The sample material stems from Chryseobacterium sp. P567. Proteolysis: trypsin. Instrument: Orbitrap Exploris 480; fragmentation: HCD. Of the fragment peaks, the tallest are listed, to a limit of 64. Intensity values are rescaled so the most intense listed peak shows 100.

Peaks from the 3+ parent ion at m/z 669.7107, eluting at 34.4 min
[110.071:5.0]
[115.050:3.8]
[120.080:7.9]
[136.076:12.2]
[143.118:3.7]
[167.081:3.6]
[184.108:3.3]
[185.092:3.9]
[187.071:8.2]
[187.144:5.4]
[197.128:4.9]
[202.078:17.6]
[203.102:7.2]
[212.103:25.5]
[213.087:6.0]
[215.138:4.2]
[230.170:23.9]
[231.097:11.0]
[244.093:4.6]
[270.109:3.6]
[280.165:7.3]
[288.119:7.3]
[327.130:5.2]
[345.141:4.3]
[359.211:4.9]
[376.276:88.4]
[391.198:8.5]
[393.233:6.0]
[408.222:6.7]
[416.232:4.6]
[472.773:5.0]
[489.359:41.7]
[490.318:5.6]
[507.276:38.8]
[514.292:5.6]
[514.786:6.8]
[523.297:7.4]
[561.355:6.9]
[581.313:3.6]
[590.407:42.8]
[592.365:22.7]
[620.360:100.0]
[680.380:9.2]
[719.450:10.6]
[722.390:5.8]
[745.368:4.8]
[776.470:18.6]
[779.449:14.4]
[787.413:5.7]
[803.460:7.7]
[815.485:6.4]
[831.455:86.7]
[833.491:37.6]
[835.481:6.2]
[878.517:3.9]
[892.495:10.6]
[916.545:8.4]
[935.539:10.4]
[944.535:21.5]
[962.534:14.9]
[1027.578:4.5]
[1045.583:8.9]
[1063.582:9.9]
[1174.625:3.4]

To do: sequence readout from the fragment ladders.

The precursor at m/z 669.7107, charge 3+, has a neutral mass of 2006.110 Da.

The y-ion series, read from the C-terminus, with a start of 19.018 (water plus a proton):
y1 376.276: +357.258 = K(+229.16)
y2 489.359: +113.083 = L/I
y3 590.407: +101.048 = T
y4 719.450: +129.043 = perhaps E
y5 776.470: +57.020 = G
y6 833.491: +57.021 = G
y7 962.534: +129.043 = E
y8 1063.582: +101.048 = T
Gap from the last y ion to MH+: 943.54 = a gap, left open

b series from the N-terminal end, starting value H+ (1.007):
b1 393.233: +392.226 = Y with the terminal +229.16
b2 507.276: +114.043 = N
b3 620.360: +113.084 = L/I
b5 831.455: +211.095 = tentatively N + P, order unknown
b6 944.535: +113.080 = L/I
b7 1045.583: +101.048 = T
b8 1174.625: +129.042 = E

Result: (+229.16)-YNL[211.095]LTEGG[129.043]TLK(+229.16), incomplete where a mass is shown. Read L as L or I.

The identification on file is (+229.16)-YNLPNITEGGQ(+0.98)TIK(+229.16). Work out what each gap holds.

PN accounts for the 211.095 gap (calc. 211.096).
Q(+0.98) accounts for the 129.043 gap (calc. 129.043).
The whole peptide comes to 2006.109 Da, against 2006.110 measured.

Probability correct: 99%
Labelled peaks: 115.050 = internal GG; 136.076 = Imm-Y; 184.108 = internal PN-CO; 187.071 = internal EG; 187.144 = internal IT-CO; 197.128 = internal IT-H2O; 203.102 = internal TE-CO; 212.103 = internal PN; 213.087 = internal TE-H2O; 215.138 = internal IT; 230.170 = whole tag; 231.097 = internal TE; 244.093 = internal EGG; 270.109 = internal TEG-H2O; 288.119 = internal TEG; 345.141 = internal TEGG; 376.276 = y1; 393.233 = b1; 489.359 = y2; 507.276 = b2; 590.407 = y3; 592.365 = a3; 620.360 = b3; 719.450 = y4; 776.470 = y5; 803.460 = a5; 815.485 = y6-H2O; 831.455 = b5; 833.491 = y6; 916.545 = a6; 944.535 = b6; 962.534 = y7; 1027.578 = b7-H2O; 1045.583 = b7; 1063.582 = y8; 1174.625 = b8